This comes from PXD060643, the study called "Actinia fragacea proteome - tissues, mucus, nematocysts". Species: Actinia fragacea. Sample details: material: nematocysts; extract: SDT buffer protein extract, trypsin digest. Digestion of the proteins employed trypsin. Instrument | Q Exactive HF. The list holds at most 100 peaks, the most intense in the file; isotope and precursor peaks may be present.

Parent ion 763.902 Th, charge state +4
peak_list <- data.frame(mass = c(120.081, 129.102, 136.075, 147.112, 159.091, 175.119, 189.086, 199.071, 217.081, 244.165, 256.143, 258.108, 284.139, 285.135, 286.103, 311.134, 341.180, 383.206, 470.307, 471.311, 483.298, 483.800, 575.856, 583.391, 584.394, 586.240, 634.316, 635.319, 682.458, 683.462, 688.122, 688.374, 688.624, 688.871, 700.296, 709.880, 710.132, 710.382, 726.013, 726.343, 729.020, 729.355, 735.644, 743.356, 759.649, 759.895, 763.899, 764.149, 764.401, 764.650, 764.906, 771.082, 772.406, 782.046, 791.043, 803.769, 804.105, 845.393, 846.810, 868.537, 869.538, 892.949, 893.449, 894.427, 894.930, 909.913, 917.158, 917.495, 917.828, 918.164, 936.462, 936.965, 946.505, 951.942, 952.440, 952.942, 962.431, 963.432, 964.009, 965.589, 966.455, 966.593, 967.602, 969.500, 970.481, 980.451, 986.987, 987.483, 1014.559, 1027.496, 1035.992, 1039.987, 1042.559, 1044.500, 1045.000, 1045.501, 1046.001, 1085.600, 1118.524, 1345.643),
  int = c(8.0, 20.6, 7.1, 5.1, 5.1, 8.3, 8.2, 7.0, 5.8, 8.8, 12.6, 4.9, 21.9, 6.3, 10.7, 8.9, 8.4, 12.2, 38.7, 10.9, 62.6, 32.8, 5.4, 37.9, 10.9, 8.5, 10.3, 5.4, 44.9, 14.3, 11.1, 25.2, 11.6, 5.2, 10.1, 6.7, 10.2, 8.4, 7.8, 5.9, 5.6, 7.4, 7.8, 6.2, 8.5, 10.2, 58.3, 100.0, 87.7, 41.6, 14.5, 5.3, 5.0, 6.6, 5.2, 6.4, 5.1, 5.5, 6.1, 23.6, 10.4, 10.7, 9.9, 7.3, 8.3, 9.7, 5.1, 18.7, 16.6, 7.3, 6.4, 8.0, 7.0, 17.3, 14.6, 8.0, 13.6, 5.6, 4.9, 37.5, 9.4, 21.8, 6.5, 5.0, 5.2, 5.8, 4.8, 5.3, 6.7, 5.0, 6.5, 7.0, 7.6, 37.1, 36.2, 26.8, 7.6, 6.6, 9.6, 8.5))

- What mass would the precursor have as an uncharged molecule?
  3051.579 Da, i.e. (m/z − 1.00728) × 4.

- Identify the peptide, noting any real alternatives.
    DTSPDKVNLGVGAFRDDDGKPWVLPVVR | 99%

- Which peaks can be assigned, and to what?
  Imm-F at 120.081, Imm-W at 159.091, y1+ at 175.119, a2+ at 189.086, b2-H2O+ at 199.071, b2+ at 217.081, internal-PW-CO at 256.143, internal-PW at 284.139, b3-H2O+ at 286.103, internal-PDK at 341.180, internal-PWV at 383.206, y4+ at 470.307, y4+ isotope at 471.311, y8++ at 483.298, y8++ isotope at 483.800, y10++ at 575.856, y5+ at 583.391, y5+ isotope at 584.394, y6+ at 682.458, y6+ isotope at 683.462, y25++++ at 688.122, y25++++ isotope at 688.374, y25++++ 2nd isotope at 688.624, y25++++ 3rd isotope at 688.871, y26++++ at 709.880, y26++++ isotope at 710.132, y26++++ 2nd isotope at 710.382, b21+++ at 729.020, b21+++ isotope at 729.355, b7+ at 743.356, parent-NH3++++ at 759.649, parent-NH3++++ isotope at 759.895, parent++++ at 763.899, parent++++ isotope at 764.149, parent++++ 2nd isotope at 764.401, parent++++ 3rd isotope at 764.650, b22+++ at 791.043, y22+++ at 803.769, y22+++ isotope at 804.105, y7+ at 868.537, y7+ isotope at 869.538, b17++ at 894.427, b17++ isotope at 894.930, y25+++ at 917.158, b18++ at 951.942, b18++ isotope at 952.440, b18++ 2nd isotope at 952.942, y17++ at 964.009, y8+ at 965.589, y8+ isotope at 966.593, y8+ 2nd isotope at 967.602, b9+ at 970.481, b19++ at 980.451, b10+ at 1027.496, b20-NH3++ at 1035.992, b20++ at 1044.500, b20++ isotope at 1045.000, b20++ 2nd isotope at 1045.501, b20++ 3rd isotope at 1046.001